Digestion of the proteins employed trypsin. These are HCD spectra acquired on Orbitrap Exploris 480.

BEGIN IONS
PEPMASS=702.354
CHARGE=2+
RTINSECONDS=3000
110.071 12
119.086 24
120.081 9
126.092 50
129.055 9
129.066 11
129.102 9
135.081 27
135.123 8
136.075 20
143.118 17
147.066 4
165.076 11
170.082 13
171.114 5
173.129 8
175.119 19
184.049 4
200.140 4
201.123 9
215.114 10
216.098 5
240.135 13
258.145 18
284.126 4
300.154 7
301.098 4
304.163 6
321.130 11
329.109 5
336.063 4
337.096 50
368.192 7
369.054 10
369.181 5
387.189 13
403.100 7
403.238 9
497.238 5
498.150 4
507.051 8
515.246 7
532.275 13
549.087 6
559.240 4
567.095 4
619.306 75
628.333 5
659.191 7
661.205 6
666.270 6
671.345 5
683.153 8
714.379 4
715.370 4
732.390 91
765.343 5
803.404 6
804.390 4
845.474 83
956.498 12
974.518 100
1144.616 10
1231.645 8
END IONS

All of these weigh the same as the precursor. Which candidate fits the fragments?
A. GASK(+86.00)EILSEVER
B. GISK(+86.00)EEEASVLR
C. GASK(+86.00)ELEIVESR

Choose A, GASK(+86.00)EILSEVER. In terms of matched b and y ions, the counts are 10 for A, 3 for B and 7 for C.

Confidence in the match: 99%
Fragment annotation:
175.12 y1
304.16 y2
532.28 y4
619.31 y5
732.39 y6
845.47 y7
974.52 y8
129.07 b2
216.10 b3
559.24 b5
515.25 y4-17
714.38 y6-18
715.37 y6-17
956.50 y8-18
173.13 internal LS-28
201.12 internal LS